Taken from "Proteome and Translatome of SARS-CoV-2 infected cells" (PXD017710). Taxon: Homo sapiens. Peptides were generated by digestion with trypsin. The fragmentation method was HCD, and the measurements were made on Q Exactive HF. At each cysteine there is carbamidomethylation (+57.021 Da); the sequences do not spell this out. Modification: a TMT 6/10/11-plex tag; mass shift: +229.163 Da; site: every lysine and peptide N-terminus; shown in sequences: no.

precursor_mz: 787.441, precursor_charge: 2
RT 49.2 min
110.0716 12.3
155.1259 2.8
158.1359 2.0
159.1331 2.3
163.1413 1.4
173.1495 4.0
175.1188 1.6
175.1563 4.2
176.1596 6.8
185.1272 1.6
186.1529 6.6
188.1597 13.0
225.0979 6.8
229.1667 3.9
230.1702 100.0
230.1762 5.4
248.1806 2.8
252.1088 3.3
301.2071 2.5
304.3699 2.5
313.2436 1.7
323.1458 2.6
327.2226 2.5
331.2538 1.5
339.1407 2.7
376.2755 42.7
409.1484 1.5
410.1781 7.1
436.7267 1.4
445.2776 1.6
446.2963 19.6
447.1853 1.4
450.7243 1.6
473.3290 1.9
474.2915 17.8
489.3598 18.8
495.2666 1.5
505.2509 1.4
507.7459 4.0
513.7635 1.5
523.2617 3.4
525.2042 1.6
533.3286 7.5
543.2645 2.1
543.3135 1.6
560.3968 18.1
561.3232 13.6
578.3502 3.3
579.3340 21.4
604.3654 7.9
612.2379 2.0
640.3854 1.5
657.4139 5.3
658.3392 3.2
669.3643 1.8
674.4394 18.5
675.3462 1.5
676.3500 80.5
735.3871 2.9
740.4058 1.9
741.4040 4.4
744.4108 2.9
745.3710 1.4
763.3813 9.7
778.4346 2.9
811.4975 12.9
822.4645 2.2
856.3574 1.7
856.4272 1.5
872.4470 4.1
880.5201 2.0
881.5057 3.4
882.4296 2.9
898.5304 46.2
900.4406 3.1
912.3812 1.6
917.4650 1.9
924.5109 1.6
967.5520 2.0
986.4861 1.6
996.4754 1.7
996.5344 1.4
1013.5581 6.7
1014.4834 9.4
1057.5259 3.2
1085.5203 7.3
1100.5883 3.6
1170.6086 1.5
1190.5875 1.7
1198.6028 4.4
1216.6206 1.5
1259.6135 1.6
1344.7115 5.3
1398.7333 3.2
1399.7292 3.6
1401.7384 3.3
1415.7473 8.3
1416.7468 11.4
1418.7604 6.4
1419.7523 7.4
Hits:
1) PFSN[+0.9840]SHNALK	confident, 99%
Bonds covered: 9 of 9
Source protein: Creatine kinase B-type (CKB, P12277)
Protein positions: 2-11
Organism: Homo sapiens
Order not fixed by the main ion series: none
Peak assignments: 230.1702 = intact tag | 676.3500 = b4 | 898.5304 = y6 | 376.2755 = y1 | 446.2963 = a2 | 489.3598 = y2 | 674.4394 = y4 | 560.3968 = y3 | 474.2915 = b2 | 561.3232 = b3 | 811.4975 = y5 | 110.0716 = Imm-H | 763.3813 = b5 | 1014.4834 = b7 | 533.3286 = a3 | 1085.5203 = b8 | 410.1781 = internal SHNA | 225.0979 = internal SH | 1013.5581 = y7 | 657.4139 = y4-NH3 | 1198.6028 = b9 | 872.4470 = a6 | 507.7459 = b7(2+) | 1100.5883 = y8 | 881.5057 = y6-NH3 | 252.1088 = internal HN | 1057.5259 = a8 | 658.3392 = b4-H2O | 900.4406 = b6 | 778.4346 = parent-H2O(2+) | 882.4296 = b6-H2O | 735.3871 = a5 | 339.1407 = internal SHN | 323.1458 = internal HNA | 327.2226 = b1 | 543.2645 = b8(2+) | 880.5201 = y6-H2O | 996.4754 = b7-H2O | 185.1272 = internal AL | 450.7243 = b6(2+) | 543.3135 = b3-H2O | 986.4861 = a7 | 1170.6086 = a9 | 745.3710 = b5-H2O | 996.5344 = y7-NH3